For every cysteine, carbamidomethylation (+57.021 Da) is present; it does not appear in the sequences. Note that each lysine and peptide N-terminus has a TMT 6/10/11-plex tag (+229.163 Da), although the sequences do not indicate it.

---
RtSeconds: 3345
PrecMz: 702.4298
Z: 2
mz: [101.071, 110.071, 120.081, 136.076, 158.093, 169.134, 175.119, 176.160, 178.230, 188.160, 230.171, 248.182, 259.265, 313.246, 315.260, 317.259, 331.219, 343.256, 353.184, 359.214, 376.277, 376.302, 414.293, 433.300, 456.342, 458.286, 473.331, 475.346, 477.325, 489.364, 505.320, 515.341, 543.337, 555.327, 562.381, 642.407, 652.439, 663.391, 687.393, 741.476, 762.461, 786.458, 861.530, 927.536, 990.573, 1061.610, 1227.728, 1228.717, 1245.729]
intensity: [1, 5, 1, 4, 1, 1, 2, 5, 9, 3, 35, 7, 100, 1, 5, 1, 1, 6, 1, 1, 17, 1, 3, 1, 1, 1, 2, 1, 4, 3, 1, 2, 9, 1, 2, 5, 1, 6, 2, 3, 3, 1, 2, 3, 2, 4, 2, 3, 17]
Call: LAEVVGETK [almost certain, 99%]
PTMs: only the fixed ones
Molecular formula: C57[13C]8H112N12[15N]2O19
Theoretical neutral mass: 1402.8437 Da
Mass error: +0.9 ppm
Bond coverage: 7 of 8
Source protein: Spore coat protein E (cotE, P14016)
Species: Bacillus subtilis
Fragment assignments: 230.171 [cleaved tag], 315.260 [a(1)], 343.256 [b(1)], 376.277 [y(1)], 414.293 [b(2)], 477.325 [y(2)], 515.341 [a(3)], 543.337 [b(3)], 642.407 [b(4)], 663.391 [y(4)], 741.476 [b(5)], 762.461 [y(5)], 861.530 [y(6)], 927.536 [b(7)], 990.573 [y(7)], 1061.610 [y(8)]

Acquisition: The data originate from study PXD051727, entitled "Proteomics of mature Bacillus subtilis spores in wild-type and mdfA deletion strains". The analysed material came from Bacillus subtilis PY79. The sample: strain: PY79; material: mature spores; extract: high pH reversed-phase peptide fraction; fraction: 3. The digestion used trypsin. Instrument | Orbitrap Fusion.